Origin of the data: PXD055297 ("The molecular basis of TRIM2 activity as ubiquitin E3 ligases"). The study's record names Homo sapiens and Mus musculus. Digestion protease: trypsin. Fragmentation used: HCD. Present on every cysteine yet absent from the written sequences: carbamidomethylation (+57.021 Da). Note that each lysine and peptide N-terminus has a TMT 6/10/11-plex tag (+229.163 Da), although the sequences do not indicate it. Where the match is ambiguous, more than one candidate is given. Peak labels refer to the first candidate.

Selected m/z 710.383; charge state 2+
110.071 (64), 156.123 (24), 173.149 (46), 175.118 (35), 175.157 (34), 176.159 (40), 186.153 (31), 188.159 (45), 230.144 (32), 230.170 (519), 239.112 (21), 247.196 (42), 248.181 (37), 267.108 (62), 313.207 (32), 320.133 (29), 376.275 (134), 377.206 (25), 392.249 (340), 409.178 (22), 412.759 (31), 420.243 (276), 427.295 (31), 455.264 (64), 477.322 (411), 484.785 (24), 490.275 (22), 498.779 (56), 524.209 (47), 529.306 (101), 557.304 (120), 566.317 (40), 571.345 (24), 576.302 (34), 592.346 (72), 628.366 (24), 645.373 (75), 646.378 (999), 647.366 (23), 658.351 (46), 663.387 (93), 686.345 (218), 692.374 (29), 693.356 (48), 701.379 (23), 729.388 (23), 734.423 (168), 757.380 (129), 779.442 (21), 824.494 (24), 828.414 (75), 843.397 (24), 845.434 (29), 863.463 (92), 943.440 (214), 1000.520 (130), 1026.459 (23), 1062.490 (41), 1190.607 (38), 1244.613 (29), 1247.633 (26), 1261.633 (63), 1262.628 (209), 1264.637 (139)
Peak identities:
110.07: Imm-H
230.17: intact tag
239.11: internal HE-28
267.11: internal HE
376.28: y(1)
392.25: a(1)
420.24: b(1)
477.32: y(2)
529.31: a(2)
557.30: b(2)
592.35: y(3)
645.37: y(4)-18
658.35: a(3)
663.39: y(4)
686.35: b(3)
701.38: parent-18(2+)
729.39: a(4)
734.42: y(5)
757.38: b(4)
828.41: b(5)
863.46: y(6)
943.44: b(6)
1000.52: y(7)
Assignment: W(+3.99)HEAADTK 90%
Modified residues: oxidation to kynurenine on W1
Elemental formula: C57[13C]8H100N14[15N]2O19
Monoisotopic mass: 1418.7560 Da
Cleavages seen: 7 of 7
Measured neutral mass: 1418.751 Da
Residues the ladder does not order: none